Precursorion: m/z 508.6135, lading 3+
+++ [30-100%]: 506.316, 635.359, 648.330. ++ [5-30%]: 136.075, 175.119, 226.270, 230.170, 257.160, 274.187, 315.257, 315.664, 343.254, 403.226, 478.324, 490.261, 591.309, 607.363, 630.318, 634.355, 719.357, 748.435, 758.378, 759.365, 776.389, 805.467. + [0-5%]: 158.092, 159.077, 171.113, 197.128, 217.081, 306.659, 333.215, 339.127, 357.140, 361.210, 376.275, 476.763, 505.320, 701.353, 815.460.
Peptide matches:
1. [TMT6plex]-LYEIGAGTSEVR (prob. 99%)
Modifications: a TMT 6/10/11-plex tag on the N-terminus
Chemical formula: C64[13C]4H111N16[15N]O22
Monoisotopic mass: 1522.8194 Da
Share of listed intensity explained: 90%
Backbone bonds with an ion: 11 of 11
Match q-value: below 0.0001
Residues the ladder does not order: none
Peak identities:
- 635.359: b_3
- 506.316: b_2
- 648.330: y_6
- 343.254: b_1
- 274.187: y_2
- 776.389: y_8
- 607.363: a_3
- 758.378: y_8-H2O
- 805.467: b_5
- 175.119: y_1
- 490.261: y_4
- 230.170: intact tag
- 315.664: y_6-H2O++
- 630.318: y_6-H2O
- 315.257: a_1
- 748.435: b_4
- 136.075: imm(Y)
- 478.324: a_2
- 403.226: y_3
- 591.309: y_5
- 759.365: y_8-NH3
- 257.160: y_2-NH3
- 701.353: y_7-H2O
- 159.077: internal GT
- 217.081: internal SE
- 158.092: y_1-NH3
- 171.113: internal IG

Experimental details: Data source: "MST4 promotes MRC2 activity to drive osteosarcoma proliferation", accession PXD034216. Taxonomy: Homo sapiens. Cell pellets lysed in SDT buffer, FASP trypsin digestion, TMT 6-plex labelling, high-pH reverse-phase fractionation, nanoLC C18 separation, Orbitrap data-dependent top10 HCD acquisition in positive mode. The sample: strain: SaOS-2; material: osteosarcoma cells; tmt mix: MST4 overexpression and empty vector control, three replicates each. The peptides result from digestion with trypsin. Acquisition: HCD on Orbitrap Fusion.